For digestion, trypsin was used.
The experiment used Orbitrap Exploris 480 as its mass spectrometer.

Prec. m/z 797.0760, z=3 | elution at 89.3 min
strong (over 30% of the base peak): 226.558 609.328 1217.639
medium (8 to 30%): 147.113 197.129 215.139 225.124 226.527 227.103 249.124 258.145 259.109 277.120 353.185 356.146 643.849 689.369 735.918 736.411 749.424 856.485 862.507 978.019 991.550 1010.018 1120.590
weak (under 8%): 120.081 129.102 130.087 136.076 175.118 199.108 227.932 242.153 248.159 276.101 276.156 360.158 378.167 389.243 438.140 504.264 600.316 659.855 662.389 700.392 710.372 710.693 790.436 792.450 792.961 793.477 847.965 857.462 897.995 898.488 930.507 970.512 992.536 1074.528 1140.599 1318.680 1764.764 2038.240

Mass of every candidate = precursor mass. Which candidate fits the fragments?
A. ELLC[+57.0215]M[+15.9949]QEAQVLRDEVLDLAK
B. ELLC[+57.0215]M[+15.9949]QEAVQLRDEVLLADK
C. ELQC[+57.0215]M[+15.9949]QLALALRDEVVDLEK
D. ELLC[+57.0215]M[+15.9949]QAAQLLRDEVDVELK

C (ELQC[+57.0215]M[+15.9949]QLALALRDEVVDLEK). A count of matched b and y ions gives 1 for A, 1 for B, 10 for C and 2 for D.

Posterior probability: 99%
Fragment assignments: 129.10 (y1-H2O), 130.09 (y1-NH3), 147.11 (y1), 215.14 (a2), 225.12 (b2-H2O), 258.15 (y2-H2O), 276.16 (y2), 353.19 (b3-H2O), 389.24 (y3), 504.26 (y4), 643.85 (y11(2+)), 700.39 (y12(2+)), 735.92 (y13(2+)), 792.45 (y14(2+)), 847.97 (y15-NH3(2+)), 856.49 (y15(2+)), 978.02 (y17-CH4SO(2+)), 1010.02 (y17(2+))
Likely co-fragmented peptide: EFTPEEISAMVLTK (2+, m/z 797.91): 248.16 (y2), 277.12 (b2), 378.17 (b3), 662.39 (y6), 749.42 (y7), 862.51 (y8), 991.55 (y9), 1120.59 (y10), 1217.64 (y11)